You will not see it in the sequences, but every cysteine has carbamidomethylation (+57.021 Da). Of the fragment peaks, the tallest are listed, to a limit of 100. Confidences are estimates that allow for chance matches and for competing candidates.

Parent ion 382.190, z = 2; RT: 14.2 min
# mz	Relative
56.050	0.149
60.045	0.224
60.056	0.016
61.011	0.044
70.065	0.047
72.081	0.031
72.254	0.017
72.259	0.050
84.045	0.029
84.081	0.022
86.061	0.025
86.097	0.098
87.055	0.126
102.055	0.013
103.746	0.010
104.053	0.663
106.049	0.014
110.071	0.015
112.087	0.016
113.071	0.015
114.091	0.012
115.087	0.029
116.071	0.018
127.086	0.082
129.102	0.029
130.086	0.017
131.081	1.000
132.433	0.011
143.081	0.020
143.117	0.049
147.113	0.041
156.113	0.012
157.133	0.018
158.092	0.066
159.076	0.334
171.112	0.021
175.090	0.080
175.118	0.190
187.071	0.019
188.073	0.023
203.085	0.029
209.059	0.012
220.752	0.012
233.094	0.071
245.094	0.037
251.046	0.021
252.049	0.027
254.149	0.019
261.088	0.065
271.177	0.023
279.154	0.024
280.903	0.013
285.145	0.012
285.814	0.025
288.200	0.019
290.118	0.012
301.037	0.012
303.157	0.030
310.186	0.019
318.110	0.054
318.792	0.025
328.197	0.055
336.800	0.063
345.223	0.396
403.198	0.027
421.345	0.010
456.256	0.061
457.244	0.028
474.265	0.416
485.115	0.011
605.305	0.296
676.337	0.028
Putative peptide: SAMEGIR (firm, 99%)
Modifications: none
Matched intensity: 77%
Bonds covered: 6 of 6
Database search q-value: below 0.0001
Taxon: Nitrospira moscoviensis
Annotated peaks: 60.045 a1 | 84.045 imm(E-18) | 86.097 imm(L/I) | 102.055 imm(E) | 104.053 imm(M) | 112.087 imm(R-17) | 131.081 a2 | 143.117 internal-GI-28 | 158.092 y1-17 | 159.076 b2 | 171.112 internal-GI | 175.090 internal-AM-28 | 175.118 y1 | 187.071 internal-EG | 203.085 internal-AM | 233.094 internal-ME-28 | 261.088 internal-ME | 271.177 y2-17 | 288.200 y2 | 290.118 b3 | 303.157 y5^2 | 318.110 internal-MEG | 328.197 y3-17 | 345.223 y3 | 456.256 y4-18 | 474.265 y4 | 605.305 y5 | 676.337 y6

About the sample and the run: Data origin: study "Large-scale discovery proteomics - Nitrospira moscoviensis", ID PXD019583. Sample origin: Nitrospira moscoviensis. Recorded for this sample: run type: fraction series; strain: M-1; genome: NZ_CP011801.1; material: cells; medium: NOB mineral salts medium with nitrite; setting: membrane bioreactor, steady state; extract: soluble protein fraction, high pH reversed-phase fractionated; fraction: high pH fraction 8. Digestion protease: trypsin. Tandem mass spectra were obtained on Q Exactive.